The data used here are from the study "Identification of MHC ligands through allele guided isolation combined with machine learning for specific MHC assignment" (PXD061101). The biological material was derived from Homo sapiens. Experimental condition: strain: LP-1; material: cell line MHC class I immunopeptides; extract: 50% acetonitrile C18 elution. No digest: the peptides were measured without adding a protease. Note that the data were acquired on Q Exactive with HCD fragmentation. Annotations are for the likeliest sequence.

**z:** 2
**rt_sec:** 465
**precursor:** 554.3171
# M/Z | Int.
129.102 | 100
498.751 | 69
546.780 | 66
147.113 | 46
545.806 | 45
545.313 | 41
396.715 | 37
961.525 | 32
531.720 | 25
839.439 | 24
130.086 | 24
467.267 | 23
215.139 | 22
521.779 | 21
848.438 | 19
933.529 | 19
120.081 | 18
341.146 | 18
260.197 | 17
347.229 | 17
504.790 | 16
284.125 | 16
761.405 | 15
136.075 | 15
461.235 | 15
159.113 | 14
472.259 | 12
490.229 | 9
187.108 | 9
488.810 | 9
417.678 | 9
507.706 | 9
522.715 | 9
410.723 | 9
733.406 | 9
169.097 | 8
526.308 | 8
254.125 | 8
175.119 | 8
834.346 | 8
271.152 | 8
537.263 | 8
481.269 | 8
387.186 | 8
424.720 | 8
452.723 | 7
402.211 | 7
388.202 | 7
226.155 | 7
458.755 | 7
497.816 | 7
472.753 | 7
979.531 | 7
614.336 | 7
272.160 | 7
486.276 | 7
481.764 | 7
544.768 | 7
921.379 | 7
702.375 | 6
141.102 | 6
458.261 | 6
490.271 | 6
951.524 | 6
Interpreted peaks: 120.081 imm. F, 129.102 y1-H2O+, 130.086 y1-NH3+, 147.113 y1+, 260.197 y2+, 347.229 y3+, 424.720 b7++, 472.259 b8-H2O++, 472.753 b8-NH3++, 481.269 b8++, 486.276 b4+, 545.313 p-H2O++, 545.806 p-NH3++, 614.336 b5+, 733.406 a6+, 761.405 b6+, 848.438 b7+, 933.529 a8+, 951.524 y8+, 961.525 b8+
Candidate: RSKNQFSLK
Estimated confidence: 0.99
Modified residues: none | Calculated mass: 1106.6196 Da | Error: +0.0 ppm | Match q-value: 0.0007 | Protein: Immunoglobulin heavy variable 4-30-2 (IGHV4-30-2, A0A087WSY4) | Residues: 94-102 | Stretches of unproven order: S2-N4